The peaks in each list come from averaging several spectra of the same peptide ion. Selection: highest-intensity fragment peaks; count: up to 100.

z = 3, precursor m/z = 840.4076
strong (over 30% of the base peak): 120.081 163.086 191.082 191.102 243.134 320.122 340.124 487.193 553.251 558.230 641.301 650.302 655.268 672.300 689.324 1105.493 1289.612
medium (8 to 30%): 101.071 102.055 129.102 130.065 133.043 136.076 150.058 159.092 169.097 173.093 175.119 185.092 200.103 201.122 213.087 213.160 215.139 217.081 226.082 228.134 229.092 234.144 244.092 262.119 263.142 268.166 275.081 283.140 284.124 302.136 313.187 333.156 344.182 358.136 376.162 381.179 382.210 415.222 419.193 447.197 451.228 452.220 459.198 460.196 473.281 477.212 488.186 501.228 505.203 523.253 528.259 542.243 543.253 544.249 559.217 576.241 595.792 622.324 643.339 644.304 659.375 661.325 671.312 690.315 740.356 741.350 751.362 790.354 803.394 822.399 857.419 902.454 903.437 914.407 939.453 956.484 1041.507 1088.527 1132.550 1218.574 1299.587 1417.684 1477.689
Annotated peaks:
102.055,a1
120.081,F immonium
133.043,C(cam) immonium
173.093,y2-18
191.102,y2
226.082,b2-18
244.092,b2
268.166,internal PAV
302.136,y3-18
333.156,internal NFA
340.124,b3-18
344.182,internal LET
358.136,b3
376.162,internal NNF
382.210,internal PAVN
415.222,y4-18
447.197,internal NNFA
477.212,a4
487.193,b4-18
505.203,b4
542.243,internal PAVNC(+57.02)
558.230,b5-18
559.217,b5-17
576.241,b5
641.301,internal PAVNC(+57.02)V
661.325,a6
671.312,b6-18
672.300,b6-17
689.324,b6
857.419,b8
939.453,b9-17
956.484,b9
Sequence: ENNFALPAVNC(+57.02)VGTDSINAVLETA
Conf.: strong, 90%
Elemental formula: C107H171N29O39S
Theoretical neutral mass: 2518.2010 Da
Intensity explained: 38%
Cleavages seen: 8 of 23

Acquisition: The sample was prepared from Escherichia coli. Fragmentation by HCD.